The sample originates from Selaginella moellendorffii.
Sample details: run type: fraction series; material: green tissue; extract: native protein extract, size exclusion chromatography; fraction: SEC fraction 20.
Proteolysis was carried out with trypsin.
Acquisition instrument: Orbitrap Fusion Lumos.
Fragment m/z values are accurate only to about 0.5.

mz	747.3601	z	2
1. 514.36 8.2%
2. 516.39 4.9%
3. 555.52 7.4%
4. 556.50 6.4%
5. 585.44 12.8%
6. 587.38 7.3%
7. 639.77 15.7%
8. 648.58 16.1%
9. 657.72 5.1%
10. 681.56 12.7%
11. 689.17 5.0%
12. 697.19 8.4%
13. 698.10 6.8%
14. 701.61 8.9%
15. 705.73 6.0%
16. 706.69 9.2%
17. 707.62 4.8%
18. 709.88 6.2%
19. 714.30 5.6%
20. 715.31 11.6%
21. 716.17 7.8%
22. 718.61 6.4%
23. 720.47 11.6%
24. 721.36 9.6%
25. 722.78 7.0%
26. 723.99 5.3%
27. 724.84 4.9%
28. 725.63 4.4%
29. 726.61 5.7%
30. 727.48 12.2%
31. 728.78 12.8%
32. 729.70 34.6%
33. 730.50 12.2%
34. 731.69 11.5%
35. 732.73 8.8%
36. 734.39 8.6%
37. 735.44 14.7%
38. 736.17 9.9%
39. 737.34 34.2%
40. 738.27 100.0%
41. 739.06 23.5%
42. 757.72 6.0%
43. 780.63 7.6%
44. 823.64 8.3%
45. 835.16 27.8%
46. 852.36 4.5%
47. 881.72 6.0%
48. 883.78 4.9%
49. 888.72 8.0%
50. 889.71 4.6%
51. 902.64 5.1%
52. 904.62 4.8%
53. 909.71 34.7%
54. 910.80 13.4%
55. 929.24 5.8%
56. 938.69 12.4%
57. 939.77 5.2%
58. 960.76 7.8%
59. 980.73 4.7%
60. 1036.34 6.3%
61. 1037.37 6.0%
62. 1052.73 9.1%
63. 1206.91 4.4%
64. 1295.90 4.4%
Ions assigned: y5 at 681.56 | y6 at 780.63 | y7 at 881.72 | y8 at 938.69 | y9 at 1052.73 | y11 at 1295.90 | y11^2 at 648.58 | b9 at 960.76 | y4-H2O at 516.39 | a6 at 585.44 | prec-H2O^2 at 738.27 | y8 iso1 at 939.77
Call: VVNENGTVM(+15.99)MDLR
Confidence: about even, 60%
Lower-ranked matches: VVNENGTVMM(+15.99)DLR (about even, 40%)
Positional isomers that this scan does not fully resolve.
Measured neutral mass: 1492.706 Da